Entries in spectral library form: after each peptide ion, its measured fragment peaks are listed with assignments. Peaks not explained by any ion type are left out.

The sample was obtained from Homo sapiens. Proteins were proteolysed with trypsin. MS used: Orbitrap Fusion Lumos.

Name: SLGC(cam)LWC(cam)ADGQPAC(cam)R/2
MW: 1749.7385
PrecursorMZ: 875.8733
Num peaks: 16
159.091 8 imm. W
173.128 21 a2
175.118 46 y1
201.123 14 b2
240.136 9 b3-H2O
331.144 15 internal LGC(cam)
390.182 19 a4
400.163 8 b4-H2O
418.177 14 b4
486.209 12 y4-NH3
503.240 68 y4
688.317 74 y6
803.348 28 y7
1034.418 92 y9
1220.494 100 y10
1333.579 26 y11
Estimated confidence: near certain, 99%

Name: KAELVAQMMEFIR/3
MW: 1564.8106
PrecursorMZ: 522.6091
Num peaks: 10
175.118 35 y1
200.102 21 internal AQ
435.269 39 y3
442.264 23 b4
541.334 55 b5
564.315 77 y4
612.371 38 b6
695.352 100 y5
740.428 54 b7
826.394 69 y6
Estimated confidence: near certain, 99%

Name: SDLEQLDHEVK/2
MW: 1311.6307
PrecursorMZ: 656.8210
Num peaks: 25
129.102 58 y1-H2O
130.085 21 y1-NH3
147.112 76 y1
203.066 47 b2
243.134 32 internal LE
246.180 44 y2
258.110 20 internal EQ
316.151 46 b3
371.191 25 internal LEQ
445.200 39 b4
499.258 25 y8^2+
512.283 41 y4
555.793 33 y9^2+
573.244 28 b5
613.310 43 y10^2+
627.313 54 y5
647.814 33 precursor-H2O^2+
648.315 35 precursor-NH3^2+
740.399 50 y6
851.422 81 y7-NH3
868.449 96 y7
979.486 43 y8-H2O
997.492 100 y8
1067.479 24 b9
1110.573 26 y9
Estimated confidence: near certain, 99%

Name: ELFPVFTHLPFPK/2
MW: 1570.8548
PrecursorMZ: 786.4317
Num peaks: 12
147.112 27 y1
169.133 30 internal PV-CO
197.128 55 internal PV
215.138 85 a2
226.155 36 y2-H2O
243.133 47 b2
244.165 77 y2
488.284 50 y4
591.834 52 y10^2+
695.384 48 internal PVFTHL
986.543 48 y8
1182.663 100 y10
Estimated confidence: near certain, 99%

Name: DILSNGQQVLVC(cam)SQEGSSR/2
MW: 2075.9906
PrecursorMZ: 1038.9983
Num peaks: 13
175.118 7 y1
201.122 35 a2
229.118 31 b2
342.200 8 b3
406.204 24 y4
750.335 22 y7
910.368 100 y8
1009.431 54 y9
1122.515 91 y10
1221.585 44 y11
1349.639 26 y12
1648.769 12 y15
1735.809 12 y16
Estimated confidence: near certain, 99%